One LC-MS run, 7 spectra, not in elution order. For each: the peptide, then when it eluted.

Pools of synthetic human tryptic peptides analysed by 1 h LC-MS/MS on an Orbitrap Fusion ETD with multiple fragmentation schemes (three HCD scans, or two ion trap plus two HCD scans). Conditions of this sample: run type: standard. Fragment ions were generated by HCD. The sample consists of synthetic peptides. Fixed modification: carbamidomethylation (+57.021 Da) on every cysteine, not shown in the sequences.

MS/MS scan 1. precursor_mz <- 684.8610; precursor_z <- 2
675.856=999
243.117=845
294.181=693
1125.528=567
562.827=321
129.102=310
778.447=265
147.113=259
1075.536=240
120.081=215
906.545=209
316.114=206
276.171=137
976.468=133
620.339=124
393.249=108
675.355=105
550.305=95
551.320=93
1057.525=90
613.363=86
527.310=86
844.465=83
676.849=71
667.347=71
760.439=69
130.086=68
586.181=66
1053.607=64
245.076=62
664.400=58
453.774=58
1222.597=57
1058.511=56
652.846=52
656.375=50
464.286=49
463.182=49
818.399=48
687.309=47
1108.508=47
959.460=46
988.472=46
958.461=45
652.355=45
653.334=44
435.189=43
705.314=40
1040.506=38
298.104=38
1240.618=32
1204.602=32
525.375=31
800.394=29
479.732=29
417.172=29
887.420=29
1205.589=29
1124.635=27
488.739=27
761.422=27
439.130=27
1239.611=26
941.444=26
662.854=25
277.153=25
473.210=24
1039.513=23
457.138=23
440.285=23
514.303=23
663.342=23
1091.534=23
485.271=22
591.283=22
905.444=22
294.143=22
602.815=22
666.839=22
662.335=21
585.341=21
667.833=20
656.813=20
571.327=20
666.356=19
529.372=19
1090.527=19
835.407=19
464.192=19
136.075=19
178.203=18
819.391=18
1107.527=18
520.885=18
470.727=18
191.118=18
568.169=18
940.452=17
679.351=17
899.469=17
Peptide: EDAFKNLSAVFK
P(correct): 0.99
Close rivals: -
Fragment matches: y1 at 147.11, y2 at 294.18, y3 at 393.25, y4 at 464.29, y5 at 551.32, y6 at 664.40, y7 at 778.45, y8 at 906.55, y8 2+ at 453.77, y9 at 1053.61, y9 2+ at 527.31, y10 at 1124.64, y10 2+ at 562.83, y11 2+ at 620.34, b2 at 245.08, b3 at 316.11, b4 at 463.18, b5 at 591.28, b6 at 705.31, b7 at 818.40, b8 at 905.44, b9 at 976.47, b9 2+ at 488.74, b10 at 1075.54, b11 at 1222.60, y1-H2O at 129.10, y1-NH3 at 130.09, y2-H2O at 276.17, y2-NH3 at 277.15, y7-H2O at 760.44, y7-NH3 at 761.42, b3-H2O at 298.10, b6-H2O at 687.31, b7-H2O at 800.39, b8-H2O at 887.42, b9-H2O at 958.46, b9-NH3 at 959.46, b9-H2O 2+ at 479.73, b10-H2O at 1057.53, b10-NH3 at 1058.51, b11-H2O at 1204.60, b11-NH3 at 1205.59, a4 at 435.19, precursor-H2O 2+ at 675.86, imm F at 120.08
Retention time: 43.8 min

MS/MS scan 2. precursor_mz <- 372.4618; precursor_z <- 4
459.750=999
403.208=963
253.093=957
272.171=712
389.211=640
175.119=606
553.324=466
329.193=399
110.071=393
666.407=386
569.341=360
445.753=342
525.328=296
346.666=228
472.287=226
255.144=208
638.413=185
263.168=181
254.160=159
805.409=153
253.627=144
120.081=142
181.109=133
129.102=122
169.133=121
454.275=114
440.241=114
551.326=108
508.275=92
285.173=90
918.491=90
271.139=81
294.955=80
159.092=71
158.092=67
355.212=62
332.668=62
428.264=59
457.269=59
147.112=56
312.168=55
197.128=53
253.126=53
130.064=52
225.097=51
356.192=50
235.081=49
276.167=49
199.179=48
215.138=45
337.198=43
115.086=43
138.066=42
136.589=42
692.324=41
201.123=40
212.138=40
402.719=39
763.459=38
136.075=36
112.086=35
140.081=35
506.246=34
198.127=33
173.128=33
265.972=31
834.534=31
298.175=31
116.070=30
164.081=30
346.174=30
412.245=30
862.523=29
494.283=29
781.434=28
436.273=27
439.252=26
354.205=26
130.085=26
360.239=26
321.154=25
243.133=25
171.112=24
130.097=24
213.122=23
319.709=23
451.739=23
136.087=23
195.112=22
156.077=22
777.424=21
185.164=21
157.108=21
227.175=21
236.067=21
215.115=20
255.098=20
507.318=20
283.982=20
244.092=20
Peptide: HDPRWLLPVTPR
P(correct): 0.99
Close rivals: -
Fragment matches: y1 at 175.12, y2 at 272.17, y2 2+ at 136.59, y4 at 472.29, y5 at 569.34, y5 2+ at 285.17, b2 at 253.09, b4 at 506.25, b4 2+ at 253.63, b5 at 692.32, b5 2+ at 346.67, b6 at 805.41, b6 2+ at 403.21, b7 at 918.49, b7 2+ at 459.75, b8 2+ at 508.28, y1-H2O at 157.11, y1-NH3 at 158.09, y2-H2O at 254.16, y2-NH3 at 255.14, y3-H2O at 355.21, y3-NH3 at 356.19, y4-H2O at 454.28, y5-H2O at 551.33, y5-H2O 2+ at 276.17, b2-H2O at 235.08, a2 at 225.10, PV-CO internal at 169.13, VT-CO internal at 173.13, PV internal at 197.13, LL-CO internal at 199.18, VT internal at 201.12, LL internal at 227.18, PVT internal at 298.18, PRW internal at 440.24, PRWL internal at 553.32, PRWLL internal at 666.41, PRWLLP internal at 763.46, imm H at 110.07, imm R-NH3 at 112.09, imm W at 159.09
Retention time: 38.0 min

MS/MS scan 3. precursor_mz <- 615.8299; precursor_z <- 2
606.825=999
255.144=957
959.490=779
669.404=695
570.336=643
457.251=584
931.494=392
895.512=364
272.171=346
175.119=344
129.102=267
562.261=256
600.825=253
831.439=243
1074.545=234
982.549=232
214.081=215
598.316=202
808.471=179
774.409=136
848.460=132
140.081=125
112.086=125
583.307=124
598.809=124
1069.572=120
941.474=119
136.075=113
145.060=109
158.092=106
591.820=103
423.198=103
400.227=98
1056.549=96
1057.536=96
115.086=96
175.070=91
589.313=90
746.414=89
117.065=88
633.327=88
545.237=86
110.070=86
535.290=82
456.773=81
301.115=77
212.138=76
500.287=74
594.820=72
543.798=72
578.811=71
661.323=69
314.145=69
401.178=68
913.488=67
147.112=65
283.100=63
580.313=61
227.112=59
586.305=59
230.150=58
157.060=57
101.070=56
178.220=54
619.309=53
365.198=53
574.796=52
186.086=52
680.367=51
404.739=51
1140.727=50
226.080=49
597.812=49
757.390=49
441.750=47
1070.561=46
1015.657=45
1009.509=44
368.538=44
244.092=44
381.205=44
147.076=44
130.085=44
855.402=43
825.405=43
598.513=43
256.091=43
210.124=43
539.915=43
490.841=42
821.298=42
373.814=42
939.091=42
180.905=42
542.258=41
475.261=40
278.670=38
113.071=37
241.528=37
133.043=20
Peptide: GSSSSRVLGQPR
P(correct): 0.99
Close rivals: -
Fragment matches: y1 at 175.12, y2 at 272.17, y3 at 400.23, y4 at 457.25, y5 at 570.34, y6 at 669.40, y8 2+ at 456.77, y9 2+ at 500.29, y10 2+ at 543.80, b2 at 145.06, b6 at 562.26, b7 at 661.32, b8 at 774.41, b9 at 831.44, b10 at 959.49, b11 at 1056.55, y1-NH3 at 158.09, y2-NH3 at 255.14, y7-NH3 at 808.47, y7-NH3 2+ at 404.74, y8-NH3 at 895.51, y9-NH3 at 982.55, y10-NH3 at 1069.57, y10-NH3 2+ at 535.29, y11-NH3 2+ at 578.81, b3-H2O at 214.08, b4-H2O at 301.12, b6-NH3 at 545.24, b8-NH3 at 757.39, b10-H2O at 941.47, a2 at 117.07, a7 at 633.33, a8 at 746.41, a10 at 931.49, precursor-H2O 2+ at 606.83, SS-CO internal at 147.08, SS-H2O internal at 157.06, SS internal at 175.07, GQ internal at 186.09, imm Q at 101.07, imm R-NH3 at 112.09
Retention time: 14.8 min

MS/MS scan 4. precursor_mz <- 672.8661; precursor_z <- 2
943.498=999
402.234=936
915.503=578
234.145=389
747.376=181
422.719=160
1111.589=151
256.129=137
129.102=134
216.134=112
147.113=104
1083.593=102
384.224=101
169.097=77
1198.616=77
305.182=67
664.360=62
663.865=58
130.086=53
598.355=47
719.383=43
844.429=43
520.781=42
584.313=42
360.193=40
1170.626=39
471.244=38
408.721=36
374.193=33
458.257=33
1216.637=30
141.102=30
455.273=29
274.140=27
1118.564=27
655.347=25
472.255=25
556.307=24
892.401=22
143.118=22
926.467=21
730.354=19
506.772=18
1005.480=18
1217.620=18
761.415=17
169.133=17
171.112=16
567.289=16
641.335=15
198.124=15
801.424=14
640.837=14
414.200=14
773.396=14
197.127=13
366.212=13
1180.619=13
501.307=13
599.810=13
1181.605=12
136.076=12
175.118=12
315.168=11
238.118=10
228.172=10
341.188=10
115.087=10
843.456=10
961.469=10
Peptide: GLQREYPVPASK
P(correct): 0.99
Close rivals: -
Fragment matches: y1 at 147.11, y2 at 234.15, y3 at 305.18, y4 at 402.23, y5 at 501.31, y6 at 598.36, y7 at 761.42, b2 at 171.11, b4 at 455.27, b5 at 584.31, b6 at 747.38, b6 2+ at 374.19, b7 at 844.43, b7 2+ at 422.72, b8 at 943.50, b8 2+ at 472.26, b9 2+ at 520.78, b10 at 1111.59, b11 at 1198.62, b11 2+ at 599.81, y1-H2O at 129.10, y1-NH3 at 130.09, y2-H2O at 216.13, y4-H2O at 384.22, b5-NH3 at 567.29, b6-NH3 at 730.35, b7-NH3 2+ at 414.20, b8-NH3 at 926.47, b11-H2O at 1180.62, b11-NH3 at 1181.61, a2 at 143.12, a6 at 719.38, a8 at 915.50, a10 at 1083.59, a11 at 1170.63, precursor-H2O 2+ at 663.87, precursor-NH3 2+ at 664.36, PA-CO internal at 141.10, PA internal at 169.10, PV-CO internal at 169.13, PV internal at 197.13, PAS-H2O internal at 238.12, PAS internal at 256.13, YPV internal at 360.19, imm Y at 136.08
Retention time: 21.7 min

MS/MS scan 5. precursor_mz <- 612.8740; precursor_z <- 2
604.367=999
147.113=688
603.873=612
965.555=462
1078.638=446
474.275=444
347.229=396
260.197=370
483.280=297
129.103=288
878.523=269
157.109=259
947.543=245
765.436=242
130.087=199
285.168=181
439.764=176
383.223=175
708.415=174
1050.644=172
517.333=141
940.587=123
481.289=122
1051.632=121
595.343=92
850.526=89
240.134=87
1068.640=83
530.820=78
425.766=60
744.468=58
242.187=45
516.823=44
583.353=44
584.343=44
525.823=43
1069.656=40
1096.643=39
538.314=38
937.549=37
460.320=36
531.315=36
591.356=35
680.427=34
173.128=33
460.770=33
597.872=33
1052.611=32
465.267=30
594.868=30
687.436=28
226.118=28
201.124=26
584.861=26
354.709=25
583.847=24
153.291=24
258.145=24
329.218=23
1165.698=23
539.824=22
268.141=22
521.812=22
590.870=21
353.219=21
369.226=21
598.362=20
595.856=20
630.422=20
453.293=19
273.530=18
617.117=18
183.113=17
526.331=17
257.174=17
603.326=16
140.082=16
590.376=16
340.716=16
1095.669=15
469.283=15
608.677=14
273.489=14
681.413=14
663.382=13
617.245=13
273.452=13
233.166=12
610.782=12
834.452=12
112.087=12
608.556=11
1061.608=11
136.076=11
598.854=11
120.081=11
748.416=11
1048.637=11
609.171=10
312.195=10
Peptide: RQPVGGLGLSIK
P(correct): 0.99
Close rivals: -
Fragment matches: y1 at 147.11, y2 at 260.20, y3 at 347.23, y4 at 460.32, y5 at 517.33, y6 at 630.42, y7 at 687.44, y8 at 744.47, y10 at 940.59, y11 at 1068.64, b2 at 285.17, b4 at 481.29, b5 at 538.31, b7 at 708.42, b7 2+ at 354.71, b8 at 765.44, b8 2+ at 383.22, b9 at 878.52, b9 2+ at 439.76, b10 at 965.56, b10 2+ at 483.28, b11 at 1078.64, b11 2+ at 539.82, y1-H2O at 129.10, y1-NH3 at 130.09, y2-H2O at 242.19, y3-H2O at 329.22, y11-H2O at 1050.64, y11-NH3 at 1051.63, y11-H2O 2+ at 525.82, b2-NH3 at 268.14, b8-NH3 at 748.42, b10-H2O at 947.54, b10-H2O 2+ at 474.28, b11-NH3 at 1061.61, b11-H2O 2+ at 530.82, b11-NH3 2+ at 531.32, a2 at 257.17, a4 at 453.29, a9 at 850.53, precursor-H2O 2+ at 603.87, precursor-NH3 2+ at 604.37, LS-CO internal at 173.13, LS-H2O internal at 183.11, LS internal at 201.12, QP internal at 226.12, GLS-H2O internal at 240.13, GLS internal at 258.15, imm R-NH3 at 112.09
Retention time: 31.9 min

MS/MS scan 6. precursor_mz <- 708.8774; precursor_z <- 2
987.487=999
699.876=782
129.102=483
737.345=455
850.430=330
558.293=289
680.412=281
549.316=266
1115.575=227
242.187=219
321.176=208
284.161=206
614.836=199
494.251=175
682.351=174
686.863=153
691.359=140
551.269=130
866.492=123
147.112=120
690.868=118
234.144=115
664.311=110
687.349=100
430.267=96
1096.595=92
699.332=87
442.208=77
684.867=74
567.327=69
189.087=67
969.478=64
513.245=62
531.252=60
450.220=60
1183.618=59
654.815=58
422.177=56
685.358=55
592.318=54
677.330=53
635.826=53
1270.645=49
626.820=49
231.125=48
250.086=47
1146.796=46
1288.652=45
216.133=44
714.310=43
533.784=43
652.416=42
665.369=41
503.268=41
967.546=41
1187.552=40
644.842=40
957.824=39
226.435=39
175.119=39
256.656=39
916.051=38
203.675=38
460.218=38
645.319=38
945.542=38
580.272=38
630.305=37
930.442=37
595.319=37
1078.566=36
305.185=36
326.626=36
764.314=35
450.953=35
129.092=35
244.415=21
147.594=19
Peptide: STLKHIWTESSK
P(correct): 0.99
Close rivals: -
Fragment matches: y1 at 147.11, y2 at 234.14, y3 at 321.18, y4 at 450.22, y5 at 551.27, y6 at 737.35, y7 at 850.43, y8 at 987.49, y8 2+ at 494.25, y9 at 1115.58, y9 2+ at 558.29, y10 2+ at 614.84, y11 2+ at 665.37, b2 at 189.09, b4 at 430.27, b5 at 567.33, b6 at 680.41, b7 at 866.49, b8 at 967.55, b9 at 1096.60, b10 at 1183.62, b10 2+ at 592.32, b11 at 1270.65, b11 2+ at 635.83, y1-H2O at 129.10, y2-H2O at 216.13, y8-H2O at 969.48, b3-H2O at 284.16, b5-H2O at 549.32, b9-H2O at 1078.57, b11-H2O 2+ at 626.82, a6 at 652.42, precursor-H2O 2+ at 699.88, LK internal at 242.19
Retention time: 21.8 min

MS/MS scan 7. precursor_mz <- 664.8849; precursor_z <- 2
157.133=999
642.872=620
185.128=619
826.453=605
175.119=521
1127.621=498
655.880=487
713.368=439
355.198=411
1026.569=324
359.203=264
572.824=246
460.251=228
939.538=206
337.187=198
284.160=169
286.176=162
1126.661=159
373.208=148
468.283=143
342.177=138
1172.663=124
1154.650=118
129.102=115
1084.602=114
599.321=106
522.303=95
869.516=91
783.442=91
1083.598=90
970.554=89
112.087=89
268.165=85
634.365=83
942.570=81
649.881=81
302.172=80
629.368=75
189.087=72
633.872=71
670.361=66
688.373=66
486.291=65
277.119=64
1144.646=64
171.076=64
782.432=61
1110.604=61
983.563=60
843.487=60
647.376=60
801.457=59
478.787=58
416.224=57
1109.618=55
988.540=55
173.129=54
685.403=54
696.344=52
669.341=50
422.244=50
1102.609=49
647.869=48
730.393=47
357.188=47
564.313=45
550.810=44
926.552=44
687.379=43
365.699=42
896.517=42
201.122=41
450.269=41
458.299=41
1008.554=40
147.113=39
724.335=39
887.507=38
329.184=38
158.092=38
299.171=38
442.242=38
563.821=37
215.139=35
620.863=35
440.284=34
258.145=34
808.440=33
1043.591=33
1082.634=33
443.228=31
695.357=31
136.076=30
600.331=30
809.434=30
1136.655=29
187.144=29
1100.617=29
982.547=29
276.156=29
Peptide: AITSIINRTPSR
P(correct): 0.99
Close rivals: -
Fragment matches: y1 at 175.12, y3 at 359.20, y4 at 460.25, y6 at 730.39, y6 2+ at 365.70, y7 at 843.49, y7 2+ at 422.24, y8 2+ at 478.79, y9 at 1043.59, y9 2+ at 522.30, y10 at 1144.65, y10 2+ at 572.82, y11 2+ at 629.37, b2 at 185.13, b3 at 286.18, b4 at 373.21, b5 at 486.29, b8 at 869.52, b9 at 970.55, b11 at 1154.65, y1-NH3 at 158.09, y3-NH3 at 342.18, y4-H2O at 442.24, y4-NH3 at 443.23, y5-NH3 at 599.32, y6-NH3 at 713.37, y6-NH3 2+ at 357.19, y7-NH3 at 826.45, y8-NH3 at 939.54, y9-NH3 at 1026.57, y10-NH3 at 1127.62, y10-H2O 2+ at 563.82, y10-NH3 2+ at 564.31, b3-H2O at 268.17, b4-H2O at 355.20, b5-H2O at 468.28, b11-H2O at 1136.66, a2 at 157.13, a5 at 458.30, a9 at 942.57, a11 at 1126.66, precursor-H2O 2+ at 655.88, TS-H2O internal at 171.08, SI-CO internal at 173.13, IT-CO internal at 187.14, TS internal at 189.09, SI internal at 201.12, IT internal at 215.14, ITS-H2O internal at 284.16, ITS internal at 302.17, imm R-NH3 at 112.09
Retention time: 27.7 min